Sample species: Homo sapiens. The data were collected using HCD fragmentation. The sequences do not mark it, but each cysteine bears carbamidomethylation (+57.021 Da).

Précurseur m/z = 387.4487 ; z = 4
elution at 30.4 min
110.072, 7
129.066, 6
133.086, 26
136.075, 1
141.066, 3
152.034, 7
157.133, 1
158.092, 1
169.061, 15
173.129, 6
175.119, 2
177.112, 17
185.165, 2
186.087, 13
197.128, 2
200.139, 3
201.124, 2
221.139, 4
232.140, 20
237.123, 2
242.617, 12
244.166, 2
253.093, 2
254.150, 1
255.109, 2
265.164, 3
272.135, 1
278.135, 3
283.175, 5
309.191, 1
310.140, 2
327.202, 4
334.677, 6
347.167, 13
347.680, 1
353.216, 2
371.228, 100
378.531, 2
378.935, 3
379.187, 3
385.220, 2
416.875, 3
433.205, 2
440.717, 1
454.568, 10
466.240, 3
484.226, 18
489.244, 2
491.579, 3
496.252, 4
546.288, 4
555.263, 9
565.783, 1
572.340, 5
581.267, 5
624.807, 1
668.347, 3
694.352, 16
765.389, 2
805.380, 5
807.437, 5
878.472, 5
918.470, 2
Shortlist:
#1 GQLDRPPDLAHDGR (99%)
Mods: none | Elemental formula: C64H103N23O22 | Calculated mass: 1545.7648 Da | Precursor mass error: +0.6 ppm | Species: Homo sapiens | Measured neutral mass: 1545.766 Da
Fragment matches:
110.072, 7 "imm(H)"
129.066, 6 "?"
133.086, 26 "?"
136.075, 1 "?"
141.066, 3 "?"
152.034, 7 "?"
157.133, 1 "?"
158.092, 1 "a2"
169.061, 15 "b2-NH3"
173.129, 6 "?"
175.119, 2 "y1"
177.112, 17 "?"
185.165, 2 "?"
186.087, 13 "b2"
197.128, 2 "?"
200.139, 3 "?"
201.124, 2 "?"
221.139, 4 "?"
232.140, 20 "y2"
237.123, 2 "?"
242.617, 12 "y4++"
244.166, 2 "?"
253.093, 2 "?"
254.150, 1 "?"
255.109, 2 "?"
265.164, 3 "?"
272.135, 1 "?"
278.135, 3 "y5++"
283.175, 5 "?"
309.191, 1 "?"
310.140, 2 "PPD internal"
327.202, 4 "?"
334.677, 6 "y6++"
347.167, 13 "y3"
347.680, 1 "?"
353.216, 2 "?"
371.228, 100 "?"
378.531, 2 "y10+++"
378.935, 3 "?"
379.187, 3 "?"
385.220, 2 "LDR internal"
416.875, 3 "y11+++"
433.205, 2 "?"
440.717, 1 "y8++"
454.568, 10 "y12+++"
466.240, 3 "DRPP internal"
484.226, 18 "y4"
489.244, 2 "y9++"
491.579, 3 "?"
496.252, 4 "?"
546.288, 4 "?"
555.263, 9 "y5"
565.783, 1 "?"
572.340, 5 "?"
581.267, 5 "?"
624.807, 1 "y11++"
668.347, 3 "y6"
694.352, 16 "?"
765.389, 2 "?"
805.380, 5 "?"
807.437, 5 "?"
878.472, 5 "?"
918.470, 2 "?"